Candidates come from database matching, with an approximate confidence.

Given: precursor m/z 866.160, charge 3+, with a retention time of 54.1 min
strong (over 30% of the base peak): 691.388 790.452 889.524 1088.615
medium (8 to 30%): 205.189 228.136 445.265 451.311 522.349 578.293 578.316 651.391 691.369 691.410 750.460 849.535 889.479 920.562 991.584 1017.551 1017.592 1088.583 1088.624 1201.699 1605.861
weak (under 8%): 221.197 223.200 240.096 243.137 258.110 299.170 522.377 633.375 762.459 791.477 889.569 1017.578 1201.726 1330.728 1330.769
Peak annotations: 451.311 -> y1 +K[iTRAQ8plex]; 522.349 -> y2 +A; 651.391 -> y3 +E; 750.460 -> y4 +V; 849.535 -> y5 +V; 920.562 -> y6 +A; 991.584 -> y7 +A; 578.316 -> b3 +[iTRAQ8plex]-SGE; 691.388 -> b4 +L; 790.452 -> b5 +V; 889.524 -> b6 +V; 1017.592 -> b7 +Q; 1088.624 -> b8 +A; 1201.699 -> b9 +L; 1330.769 -> b10 +E; 1605.861 -> b12 +QF; 633.375 -> y3-H2O; 762.459 -> a5; 299.170 -> int. VQA
First choice: [iTRAQ8plex]-SGELVVQALEQFAAVVEAK[iTRAQ8plex]
Assignment confidence: 99%
Chemical formula: C103[13C]14H194N28[15N]2O35; Calculated monoisotopic mass: 2595.4733 Da; Bond coverage: 15 of 18; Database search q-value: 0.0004; Neutral mass: 2595.458 Da; Order not shown by the fragments: S1-E3, Q11-F12

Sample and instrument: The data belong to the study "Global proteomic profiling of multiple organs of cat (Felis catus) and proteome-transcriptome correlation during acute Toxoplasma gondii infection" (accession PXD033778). Sample from Felis catus. Experimental condition: time: 7 days post-infection. Peptides were produced with trypsin as the protease. The peptides were measured on TripleTOF 5600.